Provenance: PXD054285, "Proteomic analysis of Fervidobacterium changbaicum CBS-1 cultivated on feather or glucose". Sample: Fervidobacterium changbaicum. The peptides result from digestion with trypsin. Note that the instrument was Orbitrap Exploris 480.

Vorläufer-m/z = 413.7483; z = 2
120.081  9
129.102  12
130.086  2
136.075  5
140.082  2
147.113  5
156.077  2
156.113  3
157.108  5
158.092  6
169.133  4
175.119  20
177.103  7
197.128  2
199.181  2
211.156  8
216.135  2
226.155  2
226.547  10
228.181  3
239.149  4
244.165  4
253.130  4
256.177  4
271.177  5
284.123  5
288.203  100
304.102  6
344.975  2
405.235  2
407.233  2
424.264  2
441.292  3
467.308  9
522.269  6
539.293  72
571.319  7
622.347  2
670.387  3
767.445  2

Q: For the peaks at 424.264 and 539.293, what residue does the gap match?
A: Spacing 115.029 -> aspartate (D), residue mass 115.027.

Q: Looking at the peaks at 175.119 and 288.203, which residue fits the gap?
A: The two peaks differ by 113.084; this matches leucine or isoleucine (L/I), residue mass 113.084.

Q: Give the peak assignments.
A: 288.203 [y2], 539.293 [b5], 175.119 [y1], 571.319 [y5], 522.269 [b5-NH3], 158.092 [y1-NH3], 271.177 [y2-NH3], 157.108 [y1-H2O], 284.123 [internal PAD], 239.149 [b2-NH3], 256.177 [b2], 169.133 [internal VP-CO], 228.181 [a2], 670.387 [y6], 424.264 [b4], 405.235 [parent-NH3^2+], 197.128 [internal VP]

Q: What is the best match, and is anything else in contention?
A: RVPADIR
Match confidence: 98%

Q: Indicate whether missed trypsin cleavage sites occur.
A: Yes, 1; the enzyme did not cut after R1.

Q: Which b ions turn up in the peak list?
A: b2, b4 and b5.

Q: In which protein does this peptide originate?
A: Pyridoxal 5'-phosphate synthase subunit PdxS (pdxS, A0ABX5QT63), residues 46 to 52.

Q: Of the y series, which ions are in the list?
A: y1, y2, y5 and y6.